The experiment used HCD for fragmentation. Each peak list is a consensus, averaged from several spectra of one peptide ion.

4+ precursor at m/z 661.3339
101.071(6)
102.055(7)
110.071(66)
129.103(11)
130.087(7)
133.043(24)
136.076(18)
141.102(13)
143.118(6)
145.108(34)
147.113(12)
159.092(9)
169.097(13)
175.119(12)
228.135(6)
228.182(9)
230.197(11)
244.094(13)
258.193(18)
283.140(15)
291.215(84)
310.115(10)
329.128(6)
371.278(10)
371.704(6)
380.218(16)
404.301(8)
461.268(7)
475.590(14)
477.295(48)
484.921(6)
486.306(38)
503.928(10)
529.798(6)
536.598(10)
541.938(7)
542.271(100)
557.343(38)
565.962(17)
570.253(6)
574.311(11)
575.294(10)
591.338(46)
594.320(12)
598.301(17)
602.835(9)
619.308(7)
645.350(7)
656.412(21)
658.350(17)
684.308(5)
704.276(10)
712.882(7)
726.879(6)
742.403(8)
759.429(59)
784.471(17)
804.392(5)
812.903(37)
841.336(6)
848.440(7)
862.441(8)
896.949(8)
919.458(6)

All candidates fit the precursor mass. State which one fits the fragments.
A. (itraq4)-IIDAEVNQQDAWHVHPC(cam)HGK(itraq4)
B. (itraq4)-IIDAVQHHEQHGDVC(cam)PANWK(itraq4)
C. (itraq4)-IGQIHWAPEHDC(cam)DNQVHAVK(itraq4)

B ((itraq4)-IIDAVQHHEQHGDVC(cam)PANWK(itraq4)). Per candidate, the matched b and y ions number 8 for A, 23 for B and 2 for C.

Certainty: 99%
What each peak is: 101.071 immonium Q, 102.055 immonium E, 110.071 immonium H, 133.043 immonium C(cam), 141.102 internal PA-CO, 145.108 tag ion, 159.092 immonium W, 169.097 internal PA, 228.135 internal VQ, 230.197 a1, 258.193 b1, 283.140 internal PAN, 291.215 y1, 310.115 internal HGD, 329.128 internal C(cam)PA, 371.278 b2, 371.704 y5-NH3^2+, 380.218 y5^2+, 461.268 b7^2+, 477.295 y2, 484.921 b11^3+, 486.306 b3, 503.928 b12^3+, 529.798 b8^2+, 542.271 b13^3+, 557.343 b4, 574.311 y3-NH3, 575.294 b14^3+, 591.338 y3, 594.320 b9^2+, 645.350 y4-NH3, 656.412 b5, 658.350 b10^2+, 726.879 b11^2+, 742.403 y5-NH3, 759.429 y5, 784.471 b6, 804.392 b13-NH3^2+, 812.903 b13^2+, 862.441 b14^2+, 919.458 y6